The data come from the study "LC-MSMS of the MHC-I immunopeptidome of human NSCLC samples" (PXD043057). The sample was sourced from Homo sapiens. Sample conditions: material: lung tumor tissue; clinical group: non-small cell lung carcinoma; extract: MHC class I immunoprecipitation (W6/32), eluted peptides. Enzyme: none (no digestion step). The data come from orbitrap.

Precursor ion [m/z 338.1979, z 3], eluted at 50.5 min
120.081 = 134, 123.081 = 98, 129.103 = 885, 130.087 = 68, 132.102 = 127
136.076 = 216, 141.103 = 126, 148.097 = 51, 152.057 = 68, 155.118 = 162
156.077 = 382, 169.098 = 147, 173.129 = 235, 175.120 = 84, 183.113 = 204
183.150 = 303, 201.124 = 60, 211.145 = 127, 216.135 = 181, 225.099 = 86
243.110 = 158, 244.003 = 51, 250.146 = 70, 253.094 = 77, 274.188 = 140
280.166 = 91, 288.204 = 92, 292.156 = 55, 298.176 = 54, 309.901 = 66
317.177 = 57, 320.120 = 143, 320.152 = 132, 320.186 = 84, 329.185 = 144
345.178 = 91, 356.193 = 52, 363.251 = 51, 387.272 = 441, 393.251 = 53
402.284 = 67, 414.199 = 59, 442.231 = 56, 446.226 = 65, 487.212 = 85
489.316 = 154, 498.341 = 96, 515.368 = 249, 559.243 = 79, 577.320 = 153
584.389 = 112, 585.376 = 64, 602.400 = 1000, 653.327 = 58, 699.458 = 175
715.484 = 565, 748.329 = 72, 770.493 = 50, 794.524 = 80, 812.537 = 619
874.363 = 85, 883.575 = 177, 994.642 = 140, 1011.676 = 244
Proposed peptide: KTSNLLLSH, 0.90
Formula: C44H77N13O14; Monoisotopic mass: 1011.5713 Da; Precursor mass error: +0.6 ppm; Matched intensity: 8%; Cleavages seen: 4 of 8; Precursor neutral mass: 1011.572 Da; Residues the ladder does not order: K1-S3, N4-L6
Fragment ions: {"156.08": "y1", "243.11": "y2", "356.19": "y3", "317.18": "b3", "225.10": "y2-H2O", "414.20": "b4-NH3"}
Probably co-isolated: KAPLSKVRL, 3+, precursor 337.89. Ions: y1 132.10, y2 288.20, y3 387.27, y4 515.37, y5 602.40, y6 715.48, y7 812.54, y8 883.58